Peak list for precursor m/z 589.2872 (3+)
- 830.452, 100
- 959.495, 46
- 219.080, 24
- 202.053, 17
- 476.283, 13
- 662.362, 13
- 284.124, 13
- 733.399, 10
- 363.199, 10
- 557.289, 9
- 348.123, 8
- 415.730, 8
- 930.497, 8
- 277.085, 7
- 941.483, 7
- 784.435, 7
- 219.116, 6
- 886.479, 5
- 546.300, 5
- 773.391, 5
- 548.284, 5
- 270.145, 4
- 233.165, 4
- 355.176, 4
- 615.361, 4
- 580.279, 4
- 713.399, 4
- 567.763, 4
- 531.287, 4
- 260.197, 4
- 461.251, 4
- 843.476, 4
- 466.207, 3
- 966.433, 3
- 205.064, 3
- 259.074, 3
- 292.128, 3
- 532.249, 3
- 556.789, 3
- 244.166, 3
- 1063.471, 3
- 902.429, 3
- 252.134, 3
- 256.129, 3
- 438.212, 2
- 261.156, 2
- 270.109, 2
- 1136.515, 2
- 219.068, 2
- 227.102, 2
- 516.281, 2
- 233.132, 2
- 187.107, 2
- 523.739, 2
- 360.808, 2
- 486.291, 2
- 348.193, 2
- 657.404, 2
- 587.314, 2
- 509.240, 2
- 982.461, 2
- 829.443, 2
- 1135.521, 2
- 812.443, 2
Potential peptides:
#1 AANPSQYAM(ox)IAISEGAR (60%)
Peaks accounted for:
m/z 1063.471: b10
Likely co-fragmented peptide: AM(ox)EPAWITSR (2+, m/z 589.29): b2 219.080, b3 348.123, y3 363.199, y4 476.283, y5 662.362, y6 733.399, y7 830.452, y8 959.495

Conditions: Material from Chlorobaculum tepidum TLS was analysed. Experimental condition: material: whole cell lysate; time: 40 hours post incubation. The peptides result from digestion with trypsin. Frag. method: HCD.